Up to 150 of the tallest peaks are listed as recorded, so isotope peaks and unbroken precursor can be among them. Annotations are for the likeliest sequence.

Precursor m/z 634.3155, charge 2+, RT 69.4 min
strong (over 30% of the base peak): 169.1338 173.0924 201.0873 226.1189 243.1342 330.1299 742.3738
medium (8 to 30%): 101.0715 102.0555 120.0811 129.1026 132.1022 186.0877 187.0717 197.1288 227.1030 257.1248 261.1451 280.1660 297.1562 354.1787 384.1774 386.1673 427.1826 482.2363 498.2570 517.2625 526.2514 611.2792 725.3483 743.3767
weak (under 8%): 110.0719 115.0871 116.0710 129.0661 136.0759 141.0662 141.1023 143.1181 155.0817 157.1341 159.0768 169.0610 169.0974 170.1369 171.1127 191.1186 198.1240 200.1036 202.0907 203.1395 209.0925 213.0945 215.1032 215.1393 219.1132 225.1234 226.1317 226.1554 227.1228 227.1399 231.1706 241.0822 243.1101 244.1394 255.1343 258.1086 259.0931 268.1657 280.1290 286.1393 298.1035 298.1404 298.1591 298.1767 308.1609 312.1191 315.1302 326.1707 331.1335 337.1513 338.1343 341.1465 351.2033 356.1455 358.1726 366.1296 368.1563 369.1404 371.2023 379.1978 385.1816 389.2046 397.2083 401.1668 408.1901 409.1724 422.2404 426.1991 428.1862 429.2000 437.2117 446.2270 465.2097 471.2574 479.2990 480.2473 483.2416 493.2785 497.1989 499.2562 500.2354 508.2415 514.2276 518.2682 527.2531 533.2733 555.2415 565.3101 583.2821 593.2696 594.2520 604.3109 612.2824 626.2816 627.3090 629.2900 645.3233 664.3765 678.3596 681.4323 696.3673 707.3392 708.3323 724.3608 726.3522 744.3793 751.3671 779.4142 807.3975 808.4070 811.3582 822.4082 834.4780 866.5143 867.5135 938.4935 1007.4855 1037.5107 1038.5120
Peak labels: 132.10 is y1; 261.15 is y2; 389.20 is y3; 446.23 is y4; 517.26 is y5; 645.32 is y6; 742.37 is y7; 938.49 is y9; 201.09 is b2; 330.13 is b3; 427.18 is b4; 526.25 is b5; 751.37 is b7; 822.41 is b8; 1007.49 is b10; 243.13 is y2-18; 429.20 is y4-17; 500.24 is y5-17; 627.31 is y6-18; 724.36 is y7-18; 725.35 is y7-17; 312.12 is b3-18; 409.17 is b4-18; 508.24 is b5-18; 173.09 is a2; 498.26 is a5; 129.07 is int. AG; 169.13 is int. PV-28; 186.09 is int. GQ; 197.13 is int. PV; 198.12 is int. PQ-28; 200.10 is int. QA; 209.09 is int. EP-18; 226.12 is int. PQ; 227.10 is int. EP; 241.08 is int. EE-18; 257.12 is int. QAG; 258.11 is int. QE; 259.09 is int. EE; 297.16 is int. PQA; 308.16 is int. EPV-18; 315.13 is int. GQE; 326.17 is int. EPV; 338.13 is int. EEP-18; 354.18 is int. PQAG; 356.15 is int. EEP; 385.18 is int. QAGQ; 386.17 is int. AGQE; 422.24 is int. PVPQ; 482.24 is int. PQAGQ; 493.28 is int. PVPQA; 611.28 is int. PQAGQE; 101.07 is imm(Q); 102.06 is imm(E); 170.14 is int. PV-28 isotope; 202.09 is b2 isotope; 244.14 is y2-18 isotope; 298.16 is int. PQA isotope; 331.13 is b3 isotope; 428.19 is b4 isotope; 483.24 is int. PQAGQ isotope; 499.26 is a5 isotope; 518.27 is y5 isotope; 527.25 is b5 isotope; 612.28 is int. PQAGQE isotope; 726.35 is y7-17 isotope; 743.38 is y7 isotope; 744.38 is y7 2nd isotope
First choice: AEEPVPQAGQEL (99%)
Elemental formula: C54H86N14O21; Error: +5.7 ppm; Matched intensity: 73%; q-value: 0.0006; Measured neutral mass: 1266.616 Da; Stretches of unproven order: A1-E2

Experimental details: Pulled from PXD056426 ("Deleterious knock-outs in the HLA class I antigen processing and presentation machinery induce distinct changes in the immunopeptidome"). The origin of the sample is Homo sapiens. Experimental condition: strain: HAP1; material: cultured cells; extract: HLA class I immunopeptides (W6/32 immunoprecipitation). Measurement was carried out with no protease digestion. How were the spectra acquired? On Q Exactive HF, using HCD.